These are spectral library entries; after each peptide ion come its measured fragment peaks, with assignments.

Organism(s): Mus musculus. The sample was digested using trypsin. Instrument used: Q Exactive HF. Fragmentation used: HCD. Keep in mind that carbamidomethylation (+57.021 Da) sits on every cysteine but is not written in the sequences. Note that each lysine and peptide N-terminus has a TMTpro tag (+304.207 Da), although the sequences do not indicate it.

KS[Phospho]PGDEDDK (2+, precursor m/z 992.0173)
138.06 0.12
173.15 0.06
230.17 0.40
232.18 0.07
233.18 0.13
248.19 0.09
274.09 0.06
289.16 0.09
301.56 0.16
301.57 0.22
305.21 0.72 cleaved tag
323.23 0.12
348.26 0.18
388.29 0.46
392.25 0.07
403.77 0.06
428.04 0.08
451.32 1.00 y1
508.00 0.06
541.75 0.25
566.35 0.39 y2
600.27 0.07
681.38 0.11 y3
709.52 0.14 a1
721.23 0.08
726.88 0.07
730.78 0.06
731.12 0.06
737.12 0.08
737.52 0.54 b1
747.94 0.10
748.44 0.46
763.77 0.10
792.41 0.14 y4-H2O
806.54 0.96 b2-H3PO4
810.42 0.27 y4
824.55 0.22
903.59 0.12 b3-H3PO4
915.51 0.06
929.03 0.10
934.02 0.06
943.03 0.49 p-H3PO4++
952.03 0.08
982.47 0.10 y6
1061.51 0.08 y7-H2O
1075.64 0.32 b5-H3PO4
1079.52 0.50 y7
1093.65 0.17
1148.54 0.07 y8-H3PO4
1159.58 0.08
1204.68 0.07 b6-H3PO4
1274.61 0.07
1319.71 0.18 b7-H3PO4
1337.72 0.08
1434.74 0.30 b8-H3PO4
1452.75 0.14
1580.84 0.07
1655.89 0.06
1706.89 0.07
1712.92 0.07
1723.91 0.13
1724.92 0.22
1727.93 0.14
1729.93 0.25
Confidence: very high, 99%

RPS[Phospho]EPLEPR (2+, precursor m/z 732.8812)
136.08 0.02
140.08 0.03
158.09 0.05 y1-NH3
175.12 0.24 y1
195.11 0.03
212.14 0.05
230.17 0.05
248.19 0.04
254.16 0.09 y2-H2O
255.15 0.13 y2-NH3
272.17 1.00 y2
301.55 0.02
301.57 0.08
305.22 0.04 cleaved tag
323.22 0.04
340.19 0.03 internal-EPL
348.26 0.16
366.27 0.03
376.25 0.03
378.80 0.02
392.25 0.02
396.81 0.06
419.29 0.18
438.80 0.07
438.84 0.04
444.29 0.09
456.85 0.22
458.81 0.03
458.83 0.50
461.32 0.22 b1
476.77 0.04
476.83 0.13
478.79 0.03
496.80 0.09
548.31 0.04 b7-H3PO4++
557.32 0.03
558.75 0.09
576.76 0.03
611.35 0.22 y5
627.39 0.10 b3-H3PO4
653.88 0.05
662.88 0.04
666.87 0.02
675.38 0.14
683.89 0.43 p-H3PO4++
684.89 0.03
692.90 0.20
722.38 0.03 y6-H2O
723.04 0.02
728.44 0.05
740.39 0.03 y6
756.43 0.13 b4-H3PO4
774.44 0.03
906.47 0.15 y8-H3PO4
938.57 0.05
956.59 0.02
966.57 0.04 b6-H3PO4
1067.62 0.18
1085.63 0.07
1095.61 0.22 b7-H3PO4
1113.63 0.12
1147.60 0.03
1168.63 0.02
1227.70 0.04
Confidence: very high, 99%